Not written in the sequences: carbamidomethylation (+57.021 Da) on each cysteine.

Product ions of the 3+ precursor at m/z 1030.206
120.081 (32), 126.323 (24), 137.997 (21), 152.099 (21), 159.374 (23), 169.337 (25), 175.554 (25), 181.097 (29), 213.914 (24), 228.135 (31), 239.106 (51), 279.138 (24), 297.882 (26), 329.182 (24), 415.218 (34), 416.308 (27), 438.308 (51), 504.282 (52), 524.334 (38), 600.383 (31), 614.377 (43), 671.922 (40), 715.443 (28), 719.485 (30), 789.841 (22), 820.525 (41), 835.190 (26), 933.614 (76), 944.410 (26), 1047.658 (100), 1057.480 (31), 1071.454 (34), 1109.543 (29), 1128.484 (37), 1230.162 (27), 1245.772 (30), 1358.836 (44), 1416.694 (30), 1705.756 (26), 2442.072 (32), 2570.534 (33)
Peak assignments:
b4	438.308
b7	719.485
b8	820.525
b9	933.614
b10	1047.658
b10 2+	524.334
b12	1245.772
b13	1358.836
b14 2+	715.443
b12-H2O 2+	614.377
TIN internal	329.182
TIAE internal	415.218
Suggested sequence: KPVLPALTINPTIAEGPSPTSEGASEANLVD
Reliability: 0.90
Share of listed intensity explained: 39%; Bonds covered: 8 of 30; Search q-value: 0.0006; Species: Homo sapiens; Precursor neutral mass: 3087.596 Da; Termini: one end was not made by the enzyme

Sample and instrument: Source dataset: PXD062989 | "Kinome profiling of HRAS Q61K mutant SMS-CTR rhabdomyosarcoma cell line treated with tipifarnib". The sample was obtained from Homo sapiens. Recorded for this sample: strain: SMS-CTR; material: rhabdomyosarcoma cell line; genotype: HRAS Q61K mutant; extract: multiplexed kinase inhibitor bead enrichment. Digestion of the proteins employed trypsin. Acquired on Q Exactive HF with HCD.